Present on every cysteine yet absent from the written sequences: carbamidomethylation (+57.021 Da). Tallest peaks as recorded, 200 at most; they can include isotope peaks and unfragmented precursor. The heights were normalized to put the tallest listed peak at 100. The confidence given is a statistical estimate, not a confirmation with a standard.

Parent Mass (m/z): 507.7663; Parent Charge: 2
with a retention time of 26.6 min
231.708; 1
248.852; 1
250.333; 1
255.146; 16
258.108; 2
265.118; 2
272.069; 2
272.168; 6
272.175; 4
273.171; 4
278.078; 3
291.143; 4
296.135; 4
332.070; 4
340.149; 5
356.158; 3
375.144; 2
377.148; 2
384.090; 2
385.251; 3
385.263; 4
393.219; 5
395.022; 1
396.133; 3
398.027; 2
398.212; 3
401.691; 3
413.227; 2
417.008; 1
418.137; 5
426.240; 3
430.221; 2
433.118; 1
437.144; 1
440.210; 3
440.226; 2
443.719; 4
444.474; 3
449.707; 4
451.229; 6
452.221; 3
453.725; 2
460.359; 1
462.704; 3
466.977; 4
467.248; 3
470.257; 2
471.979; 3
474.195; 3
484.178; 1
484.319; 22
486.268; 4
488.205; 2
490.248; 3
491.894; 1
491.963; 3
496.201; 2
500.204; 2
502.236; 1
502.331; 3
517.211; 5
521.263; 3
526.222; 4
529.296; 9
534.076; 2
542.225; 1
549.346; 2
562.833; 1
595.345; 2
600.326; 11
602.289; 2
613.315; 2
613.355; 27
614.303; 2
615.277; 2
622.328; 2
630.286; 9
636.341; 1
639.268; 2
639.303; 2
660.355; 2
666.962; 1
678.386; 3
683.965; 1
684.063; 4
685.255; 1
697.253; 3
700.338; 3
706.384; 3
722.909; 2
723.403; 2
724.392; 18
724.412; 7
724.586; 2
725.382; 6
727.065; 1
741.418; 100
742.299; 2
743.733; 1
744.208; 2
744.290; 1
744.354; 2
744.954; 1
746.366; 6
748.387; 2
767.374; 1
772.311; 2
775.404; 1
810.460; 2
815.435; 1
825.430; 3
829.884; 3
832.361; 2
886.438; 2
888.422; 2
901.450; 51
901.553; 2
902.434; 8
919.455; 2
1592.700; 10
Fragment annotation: 272.168: y2+; 385.251: y3+; 484.319: y4+; 613.355: y5+; 741.418: y6+; 901.450: y7+; 451.229: y7++; 630.286: b5+; 255.146: y2-NH3+; 595.345: y5-H2O+; 724.392: y6-NH3+; 602.289: a5+; 258.108: internal QE; 418.137: internal CQE; 470.257: internal QEVL
Hits:
* ICQEVLPR | 0.90
Modified residues: only the fixed ones | Theoretical neutral mass: 1013.5328 Da | Explained intensity: 49% | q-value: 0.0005 | Source protein: Glioblastoma amplified sequence (NIPSNAP2, Q3SWX4) | Location: 92-99 | Precursor neutral mass: 1013.518 Da

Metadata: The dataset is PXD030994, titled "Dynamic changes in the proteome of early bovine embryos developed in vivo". Source species: Bos taurus. Sample details: strain: Holstein (donor dams); material: pooled embryos; setting: developed in vivo; time: 8-12 cell stage. Digestion enzyme: trypsin. What were the spectra measured on? timsTOF Pro.